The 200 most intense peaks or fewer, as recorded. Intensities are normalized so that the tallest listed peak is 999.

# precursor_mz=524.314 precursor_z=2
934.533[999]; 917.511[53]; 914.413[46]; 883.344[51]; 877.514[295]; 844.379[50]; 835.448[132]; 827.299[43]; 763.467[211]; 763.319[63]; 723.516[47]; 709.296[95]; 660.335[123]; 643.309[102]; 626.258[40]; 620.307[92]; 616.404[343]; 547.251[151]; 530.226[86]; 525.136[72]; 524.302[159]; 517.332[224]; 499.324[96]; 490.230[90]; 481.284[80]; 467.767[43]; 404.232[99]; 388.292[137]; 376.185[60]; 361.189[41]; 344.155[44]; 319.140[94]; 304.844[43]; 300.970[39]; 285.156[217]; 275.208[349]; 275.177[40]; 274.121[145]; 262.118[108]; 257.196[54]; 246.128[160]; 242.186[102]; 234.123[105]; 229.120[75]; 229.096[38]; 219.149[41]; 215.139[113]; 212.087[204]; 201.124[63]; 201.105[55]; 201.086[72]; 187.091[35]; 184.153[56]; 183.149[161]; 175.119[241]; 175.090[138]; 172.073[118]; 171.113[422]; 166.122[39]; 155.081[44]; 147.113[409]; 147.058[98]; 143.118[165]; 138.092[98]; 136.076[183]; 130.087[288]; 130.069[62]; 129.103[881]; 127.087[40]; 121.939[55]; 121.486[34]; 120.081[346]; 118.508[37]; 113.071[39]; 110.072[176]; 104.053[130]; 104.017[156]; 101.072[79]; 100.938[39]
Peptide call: IGNFVEIKK
Match confidence: near certain
Molecular formula: C49H82N12O13
Source protein: Bifunctional protein GlmU (glmU, P14192)
Residues: 344-352
Protein's organism: Bacillus subtilis
Neutral mass: 1046.613 Da
Fragment matches: imm. F at 120.081, y1-H2O at 129.103, y1-NH3 at 130.087, a2 at 143.118, y1 at 147.113, b2 at 171.113, GN internal at 172.073, VE-CO internal at 201.124, VE internal at 229.120, NF-CO internal at 234.123, IK internal at 242.186, y2-H2O at 257.196, NF internal at 262.118, y2 at 275.208, b3 at 285.156, GNF internal at 319.140, NFV internal at 361.189, FVE internal at 376.185, y3 at 388.292, y8++ at 467.767, NFVE internal at 490.230, y4-H2O at 499.324, y4 at 517.332, y5 at 616.404, b6-NH3 at 643.309, b6 at 660.335, y6 at 763.467, y7 at 877.514, y8-NH3 at 917.511, y8 at 934.533

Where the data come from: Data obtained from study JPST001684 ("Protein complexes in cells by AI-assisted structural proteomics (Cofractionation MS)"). The sample originates from Bacillus subtilis subsp. subtilis str. 168. Recorded for this sample: strain: 168. Protease used: trypsin. Note that the instrument was Q Exactive.